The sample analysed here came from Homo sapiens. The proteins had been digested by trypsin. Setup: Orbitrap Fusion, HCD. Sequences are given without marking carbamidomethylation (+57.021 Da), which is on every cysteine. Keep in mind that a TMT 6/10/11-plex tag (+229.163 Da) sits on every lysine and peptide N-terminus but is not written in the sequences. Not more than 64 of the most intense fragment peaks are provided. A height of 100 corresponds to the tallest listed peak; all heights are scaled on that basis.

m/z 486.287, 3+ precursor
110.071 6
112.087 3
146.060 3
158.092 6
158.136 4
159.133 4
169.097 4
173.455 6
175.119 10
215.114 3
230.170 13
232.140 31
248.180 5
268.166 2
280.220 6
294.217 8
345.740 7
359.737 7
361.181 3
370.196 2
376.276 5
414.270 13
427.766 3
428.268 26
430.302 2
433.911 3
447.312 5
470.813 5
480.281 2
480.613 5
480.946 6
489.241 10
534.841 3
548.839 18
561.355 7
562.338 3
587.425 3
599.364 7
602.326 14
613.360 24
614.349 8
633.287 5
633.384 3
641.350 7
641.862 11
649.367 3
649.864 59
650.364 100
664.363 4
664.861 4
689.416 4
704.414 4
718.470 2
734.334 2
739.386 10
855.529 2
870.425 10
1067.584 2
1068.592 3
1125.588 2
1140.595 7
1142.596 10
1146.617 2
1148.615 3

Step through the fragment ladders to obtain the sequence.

Precursor m/z 486.287, charge 3+, neutral mass 1455.839 Da.

y-ion series, C-terminus onward, starting at 19.018 (water plus a proton):
y1 175.119: +156.101 = R
y2 232.140: +57.021 = G
y3 361.181: +129.041 = E
y4 489.241: +128.060 = Q
y5 602.326: +113.085 = L/I
y6 739.386: +137.060 = H
y7 870.425: +131.039 = M
Last y ion to MH+: 586.42 = K(+229.16) with the terminal +229.16

b ladder (N-terminus first), start = proton (1.007):
b1 587.425: +586.418 = K(+229.16) with the terminal +229.16
b2 718.470: +131.045 = M
b3 855.529: +137.059 = H

The peptide that matches is KMHLQEGR, with a calculated mass of 1455.839 Da. Caveat: nothing in these steps tells L from I.

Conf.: 99%
Identified fragments:
110.071  imm(H)
112.087  imm(R-NH3)
158.092  y1-NH3
175.119  y1
215.114  y2-NH3
230.170  whole tag
232.140  y2
294.217  b1 2+
359.737  b2 2+
361.181  y3
370.196  y6 2+
428.268  b3 2+
480.281  prec-H2O 3+
480.613  prec-NH3 3+
480.946  prec-NH3 3+ isotope
489.241  y4
548.839  b5 2+
587.425  b1
602.326  y5
613.360  b6 2+
718.470  b2
739.386  y6
855.529  b3
870.425  y7